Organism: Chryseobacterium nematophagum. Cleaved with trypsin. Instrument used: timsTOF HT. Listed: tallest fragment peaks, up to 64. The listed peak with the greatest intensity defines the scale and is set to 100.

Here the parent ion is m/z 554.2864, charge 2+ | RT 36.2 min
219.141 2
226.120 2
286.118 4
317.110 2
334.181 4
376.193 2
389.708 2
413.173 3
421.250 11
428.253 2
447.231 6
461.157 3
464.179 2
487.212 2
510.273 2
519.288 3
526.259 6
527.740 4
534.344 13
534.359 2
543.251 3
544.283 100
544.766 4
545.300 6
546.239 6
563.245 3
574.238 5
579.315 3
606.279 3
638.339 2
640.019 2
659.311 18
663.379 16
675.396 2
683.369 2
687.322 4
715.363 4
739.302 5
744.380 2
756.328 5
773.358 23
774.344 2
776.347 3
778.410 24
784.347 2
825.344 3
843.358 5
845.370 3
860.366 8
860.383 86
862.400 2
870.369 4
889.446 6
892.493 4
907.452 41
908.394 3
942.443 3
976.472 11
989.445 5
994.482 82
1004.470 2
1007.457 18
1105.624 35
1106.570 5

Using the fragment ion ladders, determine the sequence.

For precursor m/z 554.2864 and charge 2+: neutral mass 1106.558 Da.

The y ladder begins at 19.018 (water plus a proton) and is read from the C-terminus:
y(n) 421.250: +402.232 = a gap, not read here
y(n) 534.344: +113.094 = L/I
y(n) 663.379: +129.035 = E
y(n) 778.410: +115.031 = D
y(n) 907.452: +129.042 = E
y(n) 994.482: +87.030 = S
Remaining mass between the last y ion and MH+: 113.08 = L/I

Take a proton (1.007) as the start and read the b series from the N-terminus:
b(n) 574.238: +573.231 = a gap, not read here
b(n) 687.322: +113.084 = L/I
From the final b ion to the full peptide (MH+, water subtracted): 402.23 = a gap, not read here

Together the steps give LSEDEL[gap 402.232], with each open stretch written as its mass. I and L are not distinguished.

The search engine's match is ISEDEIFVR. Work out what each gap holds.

Gap 402.232 -> FVR (402.238)
Its calculated mass is 1106.561 Da, and the precursor gives 1106.558.

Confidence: 0.99
Peak labels:
m/z 389.708: y6++
m/z 421.250: y3
m/z 534.344: y4
m/z 546.239: a5
m/z 574.238: b5
m/z 663.379: y5
m/z 687.322: b6
m/z 778.410: y6
m/z 889.446: y7-H2O
m/z 907.452: y7
m/z 976.472: y8-H2O
m/z 994.482: y8